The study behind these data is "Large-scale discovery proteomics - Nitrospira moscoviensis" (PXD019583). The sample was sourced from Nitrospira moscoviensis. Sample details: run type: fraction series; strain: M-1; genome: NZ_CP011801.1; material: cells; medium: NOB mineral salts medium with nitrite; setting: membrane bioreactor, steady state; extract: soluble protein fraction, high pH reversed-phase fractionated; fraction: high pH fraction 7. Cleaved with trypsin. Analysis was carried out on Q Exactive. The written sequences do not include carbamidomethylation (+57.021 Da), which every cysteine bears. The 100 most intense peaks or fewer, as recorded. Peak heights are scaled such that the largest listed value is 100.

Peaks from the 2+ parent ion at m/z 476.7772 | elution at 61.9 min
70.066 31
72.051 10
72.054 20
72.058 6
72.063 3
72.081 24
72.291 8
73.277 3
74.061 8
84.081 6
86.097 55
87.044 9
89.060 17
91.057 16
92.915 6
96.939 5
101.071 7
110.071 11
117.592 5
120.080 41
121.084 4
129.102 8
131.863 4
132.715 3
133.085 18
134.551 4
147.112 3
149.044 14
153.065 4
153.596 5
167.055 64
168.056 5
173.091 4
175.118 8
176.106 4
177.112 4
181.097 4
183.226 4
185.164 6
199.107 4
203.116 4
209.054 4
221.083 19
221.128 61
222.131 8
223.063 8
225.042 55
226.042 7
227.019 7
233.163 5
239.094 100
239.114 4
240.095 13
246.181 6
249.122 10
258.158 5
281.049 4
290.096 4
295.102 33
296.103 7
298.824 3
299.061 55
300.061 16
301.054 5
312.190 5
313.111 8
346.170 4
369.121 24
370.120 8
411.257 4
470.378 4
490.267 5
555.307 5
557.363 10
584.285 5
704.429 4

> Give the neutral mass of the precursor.
Evaluating 2 × (m/z − 1.00728) gives 951.540 Da.

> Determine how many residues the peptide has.
Number of residues: 8.

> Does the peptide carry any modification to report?
No modification to report.

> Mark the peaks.
147.112 y1 +K | 246.181 y2 +V | 557.363 y5 +PTL | 704.429 y6 +F | 249.122 b2 +TF | 129.102 y1-H2O | 74.061 a1 | 221.128 a2 | 312.190 internal-PTL | 411.257 internal-PTLV | 70.066 imm. P | 72.081 imm. V | 84.081 imm. K-NH3 | 86.097 imm. L/I | 120.080 imm. F | 121.084 imm. F 13C | 222.131 a2 13C

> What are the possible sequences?
* TFFPTLVK (0.90)

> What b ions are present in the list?
b2.

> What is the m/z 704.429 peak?
The signal at m/z 704.429 is annotated y6: the last 6 residues (FPTLVK), charge 1+.

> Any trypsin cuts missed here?
It has none.